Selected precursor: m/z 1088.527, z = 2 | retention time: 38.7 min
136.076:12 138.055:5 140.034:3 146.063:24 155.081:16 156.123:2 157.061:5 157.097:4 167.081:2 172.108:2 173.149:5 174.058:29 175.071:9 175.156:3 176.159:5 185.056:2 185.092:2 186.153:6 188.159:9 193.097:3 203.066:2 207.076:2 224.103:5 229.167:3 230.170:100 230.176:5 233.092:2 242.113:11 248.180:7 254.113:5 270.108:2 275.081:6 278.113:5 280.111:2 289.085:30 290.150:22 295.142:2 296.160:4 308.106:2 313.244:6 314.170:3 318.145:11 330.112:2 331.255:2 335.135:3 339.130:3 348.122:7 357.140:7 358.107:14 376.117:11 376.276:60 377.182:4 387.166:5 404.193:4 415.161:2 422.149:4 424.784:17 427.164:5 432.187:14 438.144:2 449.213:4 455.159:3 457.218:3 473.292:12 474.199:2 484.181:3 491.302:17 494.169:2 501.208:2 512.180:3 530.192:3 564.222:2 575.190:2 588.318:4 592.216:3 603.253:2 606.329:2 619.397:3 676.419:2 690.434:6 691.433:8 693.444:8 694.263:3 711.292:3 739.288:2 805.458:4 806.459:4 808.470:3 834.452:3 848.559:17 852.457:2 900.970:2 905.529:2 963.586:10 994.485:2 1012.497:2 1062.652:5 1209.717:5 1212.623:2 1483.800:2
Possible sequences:
1. [Acetyl]-MDSPGYNC[Carbamidomethyl]FVDK[TMT6plex]DK[TMT6plex] (very strong, 99%)
Explained intensity: 60%
Bond coverage: 11 of 13
Measured neutral mass: 2175.039 Da
Fragment ions: y1 +K[TMT6plex] 376.28, y2 +D 491.30, y3 +K[TMT6plex] 848.56, y4 +D 963.59, y5 +V 1062.65, y6 +F 1209.72, y8 +NC[Carbamidomethyl] 1483.80, y11++ +PGY 900.97, b1 +[Acetyl]-M 174.06, b2 +D 289.09, b3 +S 376.12, b5 +PG 530.19, y2-H2O 473.29, b3-H2O 358.11, b4-H2O 455.16, b5-H2O 512.18, a1 146.06, a3 348.12, internal SPG-H2O 224.10, internal SPG 242.11, internal PGY 318.15, internal GYN 335.14, internal DSPG 357.14, internal NC[Carbamidomethyl]F 422.15, internal PGYN 432.19, internal YNC[Carbamidomethyl] 438.14, internal DK[TMT6plex]D 588.32, internal PGYNC[Carbamidomethyl] 592.22, internal PGYNC[Carbamidomethyl]F 739.29, imm. Y 136.08, tag ion 230.17

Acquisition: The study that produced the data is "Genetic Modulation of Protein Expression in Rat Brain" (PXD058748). In terms of species, the sample is from Rattus norvegicus. For digestion, trypsin was used. Peptides were fragmented with HCD and the spectra were recorded on Orbitrap Fusion.